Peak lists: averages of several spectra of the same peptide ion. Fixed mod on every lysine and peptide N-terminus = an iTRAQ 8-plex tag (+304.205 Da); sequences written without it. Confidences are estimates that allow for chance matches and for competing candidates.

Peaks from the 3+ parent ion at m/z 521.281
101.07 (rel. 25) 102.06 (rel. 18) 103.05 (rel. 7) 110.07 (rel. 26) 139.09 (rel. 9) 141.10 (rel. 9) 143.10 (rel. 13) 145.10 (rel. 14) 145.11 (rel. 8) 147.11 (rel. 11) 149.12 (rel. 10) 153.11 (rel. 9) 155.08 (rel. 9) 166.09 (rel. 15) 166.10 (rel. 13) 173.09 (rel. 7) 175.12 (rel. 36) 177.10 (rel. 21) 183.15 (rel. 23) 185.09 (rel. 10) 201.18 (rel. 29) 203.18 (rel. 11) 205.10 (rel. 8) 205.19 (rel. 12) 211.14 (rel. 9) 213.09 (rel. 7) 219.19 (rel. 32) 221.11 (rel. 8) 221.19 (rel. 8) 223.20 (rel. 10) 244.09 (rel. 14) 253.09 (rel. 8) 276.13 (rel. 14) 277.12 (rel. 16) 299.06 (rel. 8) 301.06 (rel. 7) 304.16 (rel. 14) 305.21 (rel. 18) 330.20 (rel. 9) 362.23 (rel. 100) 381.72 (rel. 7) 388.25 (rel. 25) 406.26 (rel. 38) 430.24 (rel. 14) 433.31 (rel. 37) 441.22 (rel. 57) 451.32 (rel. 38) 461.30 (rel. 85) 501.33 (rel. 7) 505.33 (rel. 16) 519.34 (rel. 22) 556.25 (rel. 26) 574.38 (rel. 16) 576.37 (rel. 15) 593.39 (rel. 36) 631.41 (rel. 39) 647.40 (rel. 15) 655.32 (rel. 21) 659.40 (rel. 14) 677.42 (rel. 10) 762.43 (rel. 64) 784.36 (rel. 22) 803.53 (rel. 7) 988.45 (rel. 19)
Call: GVLGFEVDHER, almost certain
Modifications: only the fixed ones | Share of listed intensity explained: 42% | Protein's organism: Escherichia coli | Stretches of unproven order: none
Ion assignments:
- 362.23: b1
- 461.30: b2
- 441.22: y3
- 631.41: b4
- 433.31: a2
- 175.12: y1
- 556.25: y4
- 110.07: imm(H)
- 784.36: y6
- 655.32: y5
- 988.45: y8
- 102.06: imm(E)
- 305.21: intact tag
- 574.38: b3
- 304.16: y2
- 221.11: y3++

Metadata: The sample originates from Escherichia coli. The data were collected using HCD fragmentation.